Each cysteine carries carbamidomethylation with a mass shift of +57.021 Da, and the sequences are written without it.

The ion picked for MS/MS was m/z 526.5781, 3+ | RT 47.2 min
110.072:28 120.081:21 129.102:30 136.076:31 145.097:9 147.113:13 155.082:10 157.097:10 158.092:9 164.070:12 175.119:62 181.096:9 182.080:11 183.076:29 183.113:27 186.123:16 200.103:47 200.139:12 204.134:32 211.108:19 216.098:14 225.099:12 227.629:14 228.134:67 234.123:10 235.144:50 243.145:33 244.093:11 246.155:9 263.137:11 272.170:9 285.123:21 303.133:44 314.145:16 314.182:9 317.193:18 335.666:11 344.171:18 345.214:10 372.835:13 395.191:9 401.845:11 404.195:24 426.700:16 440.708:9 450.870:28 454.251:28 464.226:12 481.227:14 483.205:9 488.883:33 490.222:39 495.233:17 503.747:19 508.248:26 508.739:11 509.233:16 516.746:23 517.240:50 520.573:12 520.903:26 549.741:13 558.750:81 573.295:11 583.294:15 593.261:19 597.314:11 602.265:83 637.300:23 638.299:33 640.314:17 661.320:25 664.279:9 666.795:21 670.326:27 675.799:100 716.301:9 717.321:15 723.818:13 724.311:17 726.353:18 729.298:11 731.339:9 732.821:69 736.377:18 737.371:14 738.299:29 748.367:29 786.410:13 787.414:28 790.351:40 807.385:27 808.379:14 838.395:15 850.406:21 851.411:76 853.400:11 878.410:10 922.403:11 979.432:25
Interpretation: LNFSHGDHSEHAAR, near certain
Cleavages seen: 13 of 13
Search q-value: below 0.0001
Marked peaks: 110.072 = imm(H); 120.081 = imm(F); 158.092 = y(1)-NH3+; 175.119 = y(1)+; 200.139 = a(2)+; 211.108 = b(2)-NH3+; 225.099 = SH internal; 227.629 = y(4)++; 228.134 = b(2)+; 246.155 = y(2)+; 317.193 = y(3)+; 335.666 = y(6)++; 395.191 = y(7)-H2O++; 401.845 = y(11)+++; 404.195 = y(7)++; 450.870 = y(12)+++; 454.251 = y(4)+; 488.883 = y(13)+++; 490.222 = y(9)++; 520.573 = parent-H2O+++; 520.903 = parent-NH3+++; 549.741 = y(10)-H2O++; 558.750 = y(10)++; 583.294 = y(5)+; 593.261 = y(11)-H2O++; 602.265 = y(11)++; 638.299 = b(6)-H2O+; 666.795 = b(12)++; 670.326 = y(6)+; 675.799 = y(12)++; 723.818 = y(13)-H2O++; 724.311 = y(13)-NH3++; 732.821 = y(13)++; 790.351 = y(7)-NH3+; 807.385 = y(7)+; 922.403 = y(8)+; 979.432 = y(9)+

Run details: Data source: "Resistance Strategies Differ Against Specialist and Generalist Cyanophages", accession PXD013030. Sample details: organism: Synechococcus; treatment: uninfected. For digestion, trypsin was used. Data were collected with HCD fragmentation on Q Exactive.